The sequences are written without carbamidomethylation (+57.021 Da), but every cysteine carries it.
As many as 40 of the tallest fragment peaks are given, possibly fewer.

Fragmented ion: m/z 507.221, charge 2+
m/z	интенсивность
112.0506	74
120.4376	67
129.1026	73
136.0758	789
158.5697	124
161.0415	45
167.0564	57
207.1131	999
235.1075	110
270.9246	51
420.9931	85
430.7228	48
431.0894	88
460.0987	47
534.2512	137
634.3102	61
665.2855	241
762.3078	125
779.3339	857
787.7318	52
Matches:
#1 AYNMSNGEK, strong, 90%
Molecular formula: C41H64N12O16S; Protein match: Quinoprotein glucose dehydrogenase (gcd, P15877); Taxon: Escherichia coli; Precursor neutral mass: 1012.427 Da; Residues the ladder does not order: A1-Y2, S5-K9
Matched peaks: 534.2512 -> y5 | 665.2855 -> y6 | 779.3339 -> y7 | 235.1075 -> b2 | 129.1026 -> y1-H2O | 762.3078 -> y7-NH3 | 207.1131 -> a2 | 136.0758 -> imm. Y

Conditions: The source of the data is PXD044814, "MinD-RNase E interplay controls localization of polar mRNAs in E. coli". The sample analysed here came from Escherichia coli. Sample conditions: strain: chi1488 (minicell-producing); material: minicells (cell poles); extract: anti-GFP pull-down of MS2-GFP-bound RNA, on-bead tryptic digest. Digestion protease: trypsin. Instrument used: Q Exactive Plus. Multiply charged fragments may be listed at their singly charged m/z, since the data were charge-deconvoluted.